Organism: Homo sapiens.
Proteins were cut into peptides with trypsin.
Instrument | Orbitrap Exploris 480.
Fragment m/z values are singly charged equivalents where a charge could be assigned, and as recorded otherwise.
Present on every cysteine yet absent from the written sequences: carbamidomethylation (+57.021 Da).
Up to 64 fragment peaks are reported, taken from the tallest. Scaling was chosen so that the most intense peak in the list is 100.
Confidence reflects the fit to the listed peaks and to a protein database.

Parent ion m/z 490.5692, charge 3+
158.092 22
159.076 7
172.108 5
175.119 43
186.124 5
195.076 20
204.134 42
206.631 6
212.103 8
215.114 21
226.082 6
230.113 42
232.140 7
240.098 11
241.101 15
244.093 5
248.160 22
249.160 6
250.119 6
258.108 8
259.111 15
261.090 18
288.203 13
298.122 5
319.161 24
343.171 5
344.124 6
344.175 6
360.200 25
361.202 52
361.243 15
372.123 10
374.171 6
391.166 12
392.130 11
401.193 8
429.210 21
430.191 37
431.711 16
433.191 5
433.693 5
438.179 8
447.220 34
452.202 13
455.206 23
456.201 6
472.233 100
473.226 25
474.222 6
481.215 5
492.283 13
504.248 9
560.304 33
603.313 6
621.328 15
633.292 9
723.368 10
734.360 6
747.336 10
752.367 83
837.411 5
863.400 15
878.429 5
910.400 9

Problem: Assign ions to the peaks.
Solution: y2-H2O = 186.124 | y2 = 204.134 | b2-NH3 = 259.111 | y3 = 319.161 | b6++ = 374.171 | b3 = 391.166 | y4-H2O = 429.210 | y4-NH3 = 430.191 | y4 = 447.220 | b4 = 504.248 | y5 = 560.304 | b5 = 633.292 | y6 = 723.368 | b6 = 747.336 | y7 = 837.411 | b7 = 910.400

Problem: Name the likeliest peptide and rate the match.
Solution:
1) M(ox)KDIENYIQDGK - 0.99

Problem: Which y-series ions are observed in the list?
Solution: y2, y3, y4, y5, y6 and y7.

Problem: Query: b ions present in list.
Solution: b3, b4, b5, b6 and b7.